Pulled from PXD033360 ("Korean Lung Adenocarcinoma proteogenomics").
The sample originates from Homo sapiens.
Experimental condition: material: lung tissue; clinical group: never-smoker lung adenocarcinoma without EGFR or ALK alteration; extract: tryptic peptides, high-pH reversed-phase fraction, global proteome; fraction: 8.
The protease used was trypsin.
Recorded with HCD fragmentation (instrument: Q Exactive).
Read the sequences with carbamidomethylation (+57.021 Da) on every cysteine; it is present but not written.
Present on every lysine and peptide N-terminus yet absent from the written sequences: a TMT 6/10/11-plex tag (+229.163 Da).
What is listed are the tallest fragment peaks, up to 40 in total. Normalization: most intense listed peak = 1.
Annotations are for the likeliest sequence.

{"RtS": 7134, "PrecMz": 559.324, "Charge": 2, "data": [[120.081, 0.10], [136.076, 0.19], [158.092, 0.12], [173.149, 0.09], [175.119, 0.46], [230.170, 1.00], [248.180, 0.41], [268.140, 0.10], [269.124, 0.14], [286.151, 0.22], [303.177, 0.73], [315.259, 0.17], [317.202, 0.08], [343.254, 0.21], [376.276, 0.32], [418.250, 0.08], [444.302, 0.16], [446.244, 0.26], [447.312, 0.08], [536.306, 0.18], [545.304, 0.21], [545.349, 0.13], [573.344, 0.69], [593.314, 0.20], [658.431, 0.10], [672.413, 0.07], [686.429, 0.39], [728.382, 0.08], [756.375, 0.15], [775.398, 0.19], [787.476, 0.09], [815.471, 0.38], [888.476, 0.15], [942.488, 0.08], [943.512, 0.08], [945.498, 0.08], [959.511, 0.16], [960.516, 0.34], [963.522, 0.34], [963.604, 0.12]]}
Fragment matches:
| m/z | ion |
|---|---|
| 158.092 | y1-NH3 |
| 175.119 | y1 |
| 230.170 | tag ion |
| 286.151 | y2-NH3 |
| 303.177 | y2 |
| 315.259 | a1 |
| 343.254 | b1 |
| 444.302 | b2 |
| 545.304 | y4 |
| 545.349 | a3 |
| 573.344 | b3 |
| 658.431 | a4 |
| 686.429 | b4 |
| 775.398 | y6 |
| 787.476 | a5 |
| 815.471 | b5 |
Proposed peptides:
1. LTELEQR (confidence 99%)
Formula: C45[13C]4H85N12[15N]O16 | Cleavages seen: 6 of 6 | Organism: Homo sapiens | Observed mass: 1116.633 Da | Residues whose order the peaks leave open: none